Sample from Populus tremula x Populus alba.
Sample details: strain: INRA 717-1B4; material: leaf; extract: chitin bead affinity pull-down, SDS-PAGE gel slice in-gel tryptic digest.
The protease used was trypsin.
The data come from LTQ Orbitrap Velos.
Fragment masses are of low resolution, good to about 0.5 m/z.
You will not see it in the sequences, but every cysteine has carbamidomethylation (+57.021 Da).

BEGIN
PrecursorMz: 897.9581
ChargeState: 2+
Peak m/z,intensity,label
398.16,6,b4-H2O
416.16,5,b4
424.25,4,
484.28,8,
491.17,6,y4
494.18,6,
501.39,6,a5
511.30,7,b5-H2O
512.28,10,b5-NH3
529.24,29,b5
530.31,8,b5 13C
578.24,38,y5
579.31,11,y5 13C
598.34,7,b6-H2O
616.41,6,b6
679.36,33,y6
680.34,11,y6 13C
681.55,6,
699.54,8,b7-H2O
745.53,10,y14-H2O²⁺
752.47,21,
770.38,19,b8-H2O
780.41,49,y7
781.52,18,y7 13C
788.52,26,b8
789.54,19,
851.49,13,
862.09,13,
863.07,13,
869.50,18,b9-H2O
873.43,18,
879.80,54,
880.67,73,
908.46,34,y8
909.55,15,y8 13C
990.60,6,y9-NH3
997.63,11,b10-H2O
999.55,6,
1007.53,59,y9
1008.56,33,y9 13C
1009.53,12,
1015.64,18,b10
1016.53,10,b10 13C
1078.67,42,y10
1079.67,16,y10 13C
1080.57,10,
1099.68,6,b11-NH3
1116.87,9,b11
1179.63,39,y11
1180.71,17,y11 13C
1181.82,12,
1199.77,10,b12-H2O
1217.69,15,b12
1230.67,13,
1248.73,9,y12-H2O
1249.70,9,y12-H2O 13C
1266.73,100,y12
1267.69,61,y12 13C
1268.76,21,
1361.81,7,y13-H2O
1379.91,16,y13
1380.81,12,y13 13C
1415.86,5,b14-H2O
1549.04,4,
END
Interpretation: LSSQISTAVQTTSENTK (confidence 50%); or LSSQLSTAVQTTSENTK (confidence 50%)
The I/L forms fit the peaks equally well.